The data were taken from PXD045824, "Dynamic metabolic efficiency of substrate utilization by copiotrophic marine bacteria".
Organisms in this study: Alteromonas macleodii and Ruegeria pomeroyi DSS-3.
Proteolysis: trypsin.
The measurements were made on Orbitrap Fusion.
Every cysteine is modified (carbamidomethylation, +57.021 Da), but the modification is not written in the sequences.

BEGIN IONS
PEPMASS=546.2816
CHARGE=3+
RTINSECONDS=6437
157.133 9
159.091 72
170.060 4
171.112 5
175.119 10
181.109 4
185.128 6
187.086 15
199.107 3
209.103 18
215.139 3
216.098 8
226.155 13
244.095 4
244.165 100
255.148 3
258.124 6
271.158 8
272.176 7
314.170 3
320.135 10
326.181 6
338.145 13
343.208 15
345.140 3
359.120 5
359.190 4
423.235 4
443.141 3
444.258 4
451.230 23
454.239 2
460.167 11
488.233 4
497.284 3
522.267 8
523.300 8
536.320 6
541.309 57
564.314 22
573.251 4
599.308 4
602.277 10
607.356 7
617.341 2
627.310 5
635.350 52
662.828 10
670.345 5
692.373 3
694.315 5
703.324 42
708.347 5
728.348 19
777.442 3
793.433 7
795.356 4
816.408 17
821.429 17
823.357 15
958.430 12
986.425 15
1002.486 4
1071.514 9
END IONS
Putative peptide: HAELLAWITNEDPK
Confidence in the match: 99%
Molecular formula: C74H113N19O23
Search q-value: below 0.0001
From protein: ATP synthase subunit alpha (atpA, Q5LNN9)
Taxon: Ruegeria pomeroyi
Measured neutral mass: 1635.823 Da
Residues whose order the peaks leave open: H1-A2, P13-K14
Assigned peaks: 244.165 = y2, 159.091 = W immonium, 635.350 = b6, 703.324 = y6, 451.230 = b4, 564.314 = b5, 209.103 = b2, 816.408 = y7, 821.429 = b7, 338.145 = b3, 226.155 = y2-H2O, 460.167 = int TNED, 602.277 = y5, 320.135 = b3-H2O, 157.133 = int LA-CO, 216.098 = int TN, 607.356 = a6, 793.433 = a7, 536.320 = a5, 258.124 = int AW, 185.128 = int LA, 359.120 = int NED, 181.109 = a2, 359.190 = y3, 1002.486 = y8, 423.235 = a4, 488.233 = y4, 314.170 = int AEL, 215.139 = int IT, 345.140 = int TNE, 617.341 = b6-H2O